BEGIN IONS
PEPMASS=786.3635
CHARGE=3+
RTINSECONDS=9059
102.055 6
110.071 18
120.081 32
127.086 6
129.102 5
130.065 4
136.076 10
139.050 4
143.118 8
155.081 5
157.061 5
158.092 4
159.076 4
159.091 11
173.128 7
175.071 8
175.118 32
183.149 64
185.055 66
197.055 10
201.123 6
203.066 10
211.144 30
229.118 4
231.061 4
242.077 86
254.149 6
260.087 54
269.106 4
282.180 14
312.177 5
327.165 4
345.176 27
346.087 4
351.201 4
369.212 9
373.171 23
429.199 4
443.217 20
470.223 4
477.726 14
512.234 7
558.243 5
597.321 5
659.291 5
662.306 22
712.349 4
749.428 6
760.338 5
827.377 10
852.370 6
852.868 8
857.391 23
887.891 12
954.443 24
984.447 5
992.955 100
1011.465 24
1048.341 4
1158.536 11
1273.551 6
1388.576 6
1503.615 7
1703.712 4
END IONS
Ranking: {"N[+0.9840]SGLPIASLDDDFGPPTTDMHR": "almost certain"}
Modifications: deamidation on N1 | Monoisotopic mass: 2356.0641 Da | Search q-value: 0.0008 | Precursor neutral mass: 2356.069 Da
Identified fragments:
992.955 y18²⁺
242.077 b3-H2O
185.055 b2-H2O
183.149 int LP-CO
260.087 b3
120.081 immonium F
175.118 y1
211.144 int LP
345.176 a4
1011.465 y9
954.443 y8
373.171 b4
857.391 y7
443.217 y3
110.071 immonium H
477.726 y8²⁺
282.180 int PIA
887.891 y16²⁺
1158.536 y10
203.066 b2
369.212 int PIAS
852.868 y15²⁺ M+1
175.071 a2
512.234 int PPTTD
1503.615 y13
173.128 int SL-CO
852.370 y15²⁺
127.086 int GP-CO
1273.551 y11
1388.576 y12
201.123 int SL
659.291 y5
984.447 y18-NH3²⁺
558.243 y4
155.081 int GP
312.177 y2
597.321 int PIASLD
760.338 y6
231.061 int DD
158.092 y1-NH3
269.106 int MH
429.199 y7²⁺
346.087 int DDD
229.118 int LD
470.223 b5
159.076 int AS

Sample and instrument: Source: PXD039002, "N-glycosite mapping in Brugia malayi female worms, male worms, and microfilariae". The sample was obtained from Brugia malayi. Recorded for this sample: material: whole worms; time: adult male; treatment: PNGase F deglycosylation in 18O water; extract: total tryptic peptides (no enrichment). Proteins were subjected to digestion with trypsin. The instrument was Q Exactive.